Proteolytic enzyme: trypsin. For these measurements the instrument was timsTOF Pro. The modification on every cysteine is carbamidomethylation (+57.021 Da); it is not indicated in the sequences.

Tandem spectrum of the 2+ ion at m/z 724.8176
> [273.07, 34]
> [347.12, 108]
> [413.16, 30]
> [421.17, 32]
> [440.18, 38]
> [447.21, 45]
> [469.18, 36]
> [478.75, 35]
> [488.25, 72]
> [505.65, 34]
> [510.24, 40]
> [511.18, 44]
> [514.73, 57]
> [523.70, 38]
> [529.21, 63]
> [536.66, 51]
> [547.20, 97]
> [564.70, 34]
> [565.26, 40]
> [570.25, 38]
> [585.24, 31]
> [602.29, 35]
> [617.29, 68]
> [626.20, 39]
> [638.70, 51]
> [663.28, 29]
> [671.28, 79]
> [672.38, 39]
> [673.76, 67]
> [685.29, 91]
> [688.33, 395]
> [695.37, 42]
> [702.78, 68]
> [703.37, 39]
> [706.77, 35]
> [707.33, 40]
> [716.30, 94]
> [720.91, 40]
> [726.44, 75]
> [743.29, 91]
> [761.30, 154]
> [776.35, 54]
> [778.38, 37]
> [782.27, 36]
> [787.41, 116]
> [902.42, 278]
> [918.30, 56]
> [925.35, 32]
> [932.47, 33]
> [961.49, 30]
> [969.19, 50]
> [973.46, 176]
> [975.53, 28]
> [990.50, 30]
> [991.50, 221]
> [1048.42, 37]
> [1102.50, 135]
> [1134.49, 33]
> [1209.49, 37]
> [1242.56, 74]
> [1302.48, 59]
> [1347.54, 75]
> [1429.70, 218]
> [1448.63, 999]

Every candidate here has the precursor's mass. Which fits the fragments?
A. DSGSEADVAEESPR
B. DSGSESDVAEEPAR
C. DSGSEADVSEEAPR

The answer is A.

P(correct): 99%
Ion assignments: 347.12 (b4+), 488.25 (y4+), 547.20 (b6+), 617.29 (y5+), 688.33 (y6+), 716.30 (p-NH3++), 743.29 (b8-H2O+), 761.30 (b8+), 787.41 (y7+), 902.42 (y8+), 973.46 (y9+), 1102.50 (y10+)